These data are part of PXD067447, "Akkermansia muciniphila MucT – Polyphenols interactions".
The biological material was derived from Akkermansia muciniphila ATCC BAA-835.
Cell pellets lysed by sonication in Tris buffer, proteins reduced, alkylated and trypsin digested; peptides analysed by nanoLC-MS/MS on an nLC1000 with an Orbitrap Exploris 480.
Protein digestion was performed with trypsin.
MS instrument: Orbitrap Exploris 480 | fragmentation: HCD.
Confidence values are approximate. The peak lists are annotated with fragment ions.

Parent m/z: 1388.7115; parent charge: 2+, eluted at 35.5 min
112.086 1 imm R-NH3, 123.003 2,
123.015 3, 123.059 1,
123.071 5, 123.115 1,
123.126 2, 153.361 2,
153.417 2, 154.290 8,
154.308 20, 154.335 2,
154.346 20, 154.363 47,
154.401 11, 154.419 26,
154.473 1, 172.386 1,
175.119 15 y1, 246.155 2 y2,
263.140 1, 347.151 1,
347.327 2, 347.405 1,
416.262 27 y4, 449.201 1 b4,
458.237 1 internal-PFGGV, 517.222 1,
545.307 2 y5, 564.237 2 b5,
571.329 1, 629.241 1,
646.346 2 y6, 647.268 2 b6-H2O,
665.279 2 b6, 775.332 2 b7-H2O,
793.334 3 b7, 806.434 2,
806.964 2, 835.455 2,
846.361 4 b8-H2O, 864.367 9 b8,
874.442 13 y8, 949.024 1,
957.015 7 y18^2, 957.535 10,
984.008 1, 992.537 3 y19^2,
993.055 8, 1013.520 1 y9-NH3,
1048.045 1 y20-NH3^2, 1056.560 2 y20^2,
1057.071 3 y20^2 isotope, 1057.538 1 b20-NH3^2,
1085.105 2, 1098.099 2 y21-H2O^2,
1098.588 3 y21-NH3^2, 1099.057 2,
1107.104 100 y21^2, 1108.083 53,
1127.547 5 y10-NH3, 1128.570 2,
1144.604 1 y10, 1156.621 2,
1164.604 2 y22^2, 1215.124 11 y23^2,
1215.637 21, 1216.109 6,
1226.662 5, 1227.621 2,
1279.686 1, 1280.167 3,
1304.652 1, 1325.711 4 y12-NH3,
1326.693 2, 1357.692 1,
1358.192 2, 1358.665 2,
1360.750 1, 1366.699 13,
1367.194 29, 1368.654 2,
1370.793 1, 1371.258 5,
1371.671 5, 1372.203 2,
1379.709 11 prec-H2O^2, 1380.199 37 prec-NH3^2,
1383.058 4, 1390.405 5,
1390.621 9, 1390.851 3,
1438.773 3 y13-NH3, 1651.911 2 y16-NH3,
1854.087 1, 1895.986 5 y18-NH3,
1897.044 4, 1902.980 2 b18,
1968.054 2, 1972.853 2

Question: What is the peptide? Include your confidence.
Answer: AFETDTQAPFGGVIVVNRPMTEGLAR
Assignment confidence: firm